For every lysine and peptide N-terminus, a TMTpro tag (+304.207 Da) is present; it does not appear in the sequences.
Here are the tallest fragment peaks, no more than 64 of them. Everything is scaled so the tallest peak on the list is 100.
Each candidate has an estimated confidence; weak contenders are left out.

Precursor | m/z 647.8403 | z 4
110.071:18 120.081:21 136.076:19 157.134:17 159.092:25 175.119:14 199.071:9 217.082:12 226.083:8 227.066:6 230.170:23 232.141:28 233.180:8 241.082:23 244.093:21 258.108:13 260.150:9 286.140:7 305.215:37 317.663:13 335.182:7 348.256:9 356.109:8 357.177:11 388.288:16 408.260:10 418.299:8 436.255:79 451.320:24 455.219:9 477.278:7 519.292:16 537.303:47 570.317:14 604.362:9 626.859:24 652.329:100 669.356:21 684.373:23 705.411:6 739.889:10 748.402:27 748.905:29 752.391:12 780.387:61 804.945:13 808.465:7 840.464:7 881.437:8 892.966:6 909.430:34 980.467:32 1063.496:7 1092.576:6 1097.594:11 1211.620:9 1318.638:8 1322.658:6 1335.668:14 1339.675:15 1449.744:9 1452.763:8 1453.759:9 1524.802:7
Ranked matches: {"MTDQEAIQDLWQW[Dioxidation]RK": 0.85}
Molecular formula: C102[13C]14H180N26[15N]4O34S
Calculated mass: 2587.3350 Da
Mass error: -1.1 ppm
Matched intensity: 64%
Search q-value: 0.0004
Protein's organism: Homo sapiens
Measured neutral mass: 2587.332 Da
Order not fixed by the main ion series: Q12-R14
Fragment annotation:
159.092: imm W
199.071: internal-TD-H2O
217.082: internal-TD
244.093: internal-DQ
258.108: internal-QE
305.215: tag ion
357.177: internal-IQD
408.260: a(1)
436.255: b(1)
451.320: y(1)
477.278: y(4)²⁺
519.292: b(2)-H2O
537.303: b(2)
570.317: y(5)²⁺
626.859: y(6)²⁺
652.329: b(3)
684.373: y(7)²⁺
739.889: y(8)-NH3²⁺
748.402: y(8)²⁺
748.905: y(8)²⁺ isotope
752.391: a(4)
780.387: b(4)
804.945: y(9)²⁺
808.465: y(3)-NH3
840.464: y(10)²⁺
881.437: a(5)
909.430: b(5)
980.467: b(6)
1318.638: b(9)-H2O

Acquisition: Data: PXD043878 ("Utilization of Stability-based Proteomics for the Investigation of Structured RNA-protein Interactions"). Taxonomy: Homo sapiens. Enzyme used for proteolysis: trypsin. The mass spectrometer used was Orbitrap Exploris 480, with HCD as the fragmentation method.